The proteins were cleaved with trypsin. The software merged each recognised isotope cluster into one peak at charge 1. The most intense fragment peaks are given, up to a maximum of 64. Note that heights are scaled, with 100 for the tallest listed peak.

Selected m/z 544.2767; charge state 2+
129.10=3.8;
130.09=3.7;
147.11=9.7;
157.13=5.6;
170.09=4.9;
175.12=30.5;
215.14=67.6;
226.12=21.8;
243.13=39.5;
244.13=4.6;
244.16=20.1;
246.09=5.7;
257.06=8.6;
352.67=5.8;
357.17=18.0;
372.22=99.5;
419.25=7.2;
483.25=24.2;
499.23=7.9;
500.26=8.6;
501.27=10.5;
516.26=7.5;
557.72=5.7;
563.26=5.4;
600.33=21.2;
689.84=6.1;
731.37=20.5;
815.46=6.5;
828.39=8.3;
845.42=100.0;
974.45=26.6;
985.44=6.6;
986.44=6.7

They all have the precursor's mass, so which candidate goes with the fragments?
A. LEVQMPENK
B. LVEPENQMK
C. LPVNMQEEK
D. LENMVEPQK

The answer is D. Counting the matched b and y ions gives 4 for A, 2 for B, 2 for C and 9 for D.

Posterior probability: 0.99
Ion assignments: {"y7": 845.42, "y3": 372.22, "a2": 215.14, "b2": 243.13, "y8": 974.45, "y4-H2O": 483.25, "PQ internal": 226.12, "y5": 600.33, "y6": 731.37, "b3": 357.17, "y4": 501.27, "y1": 147.11, "y7-NH3": 828.39, "NM internal": 246.09, "y1-H2O": 129.10, "y1-NH3": 130.09}